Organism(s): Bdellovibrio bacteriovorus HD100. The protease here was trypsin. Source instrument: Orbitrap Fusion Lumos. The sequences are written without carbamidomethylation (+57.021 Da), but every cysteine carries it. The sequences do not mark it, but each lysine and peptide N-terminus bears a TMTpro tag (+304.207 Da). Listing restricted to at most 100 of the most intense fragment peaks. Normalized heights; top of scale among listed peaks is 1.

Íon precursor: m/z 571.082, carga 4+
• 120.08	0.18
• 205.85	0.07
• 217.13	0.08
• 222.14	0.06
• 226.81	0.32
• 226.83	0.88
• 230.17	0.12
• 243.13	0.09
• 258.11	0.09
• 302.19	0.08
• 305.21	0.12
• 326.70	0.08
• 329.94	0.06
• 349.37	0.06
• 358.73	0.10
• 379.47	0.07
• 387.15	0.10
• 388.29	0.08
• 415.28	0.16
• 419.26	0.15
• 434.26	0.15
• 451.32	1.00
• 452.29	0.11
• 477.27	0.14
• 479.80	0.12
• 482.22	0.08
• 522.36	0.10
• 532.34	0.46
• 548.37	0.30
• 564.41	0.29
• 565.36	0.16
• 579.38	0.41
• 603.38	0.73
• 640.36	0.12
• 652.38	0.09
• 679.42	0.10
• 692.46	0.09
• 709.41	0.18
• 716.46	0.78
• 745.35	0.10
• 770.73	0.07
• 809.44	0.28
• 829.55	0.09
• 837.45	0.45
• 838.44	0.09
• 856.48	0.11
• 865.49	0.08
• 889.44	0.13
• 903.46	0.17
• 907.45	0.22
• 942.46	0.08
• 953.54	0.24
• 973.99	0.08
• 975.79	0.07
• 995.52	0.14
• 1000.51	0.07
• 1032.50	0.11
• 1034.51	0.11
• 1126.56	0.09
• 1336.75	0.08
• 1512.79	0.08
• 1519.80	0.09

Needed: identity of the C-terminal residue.
K = lysine.

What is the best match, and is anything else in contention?
1. NIALIEAADLPFGSNK [very high, 99%]

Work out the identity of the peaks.
451.32 -> y1, 565.36 -> y2, 326.70 -> y3++, 709.41 -> y4, 856.48 -> y5, 953.54 -> y6, 477.27 -> y6++, 419.26 -> b1, 532.34 -> b2, 603.38 -> b3, 716.46 -> b4, 829.55 -> b5, 258.11 -> int. AAD, 387.15 -> int. EAAD, 120.08 -> immonium F, 305.21 -> tag ion

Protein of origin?
FAD dependent oxidoreductase domain-containing protein (Bd3778, Q6MGY8), residues 29 to 44.

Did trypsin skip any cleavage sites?
The peptide contains none.

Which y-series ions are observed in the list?
y1, y2, y3, y4, y5 and y6.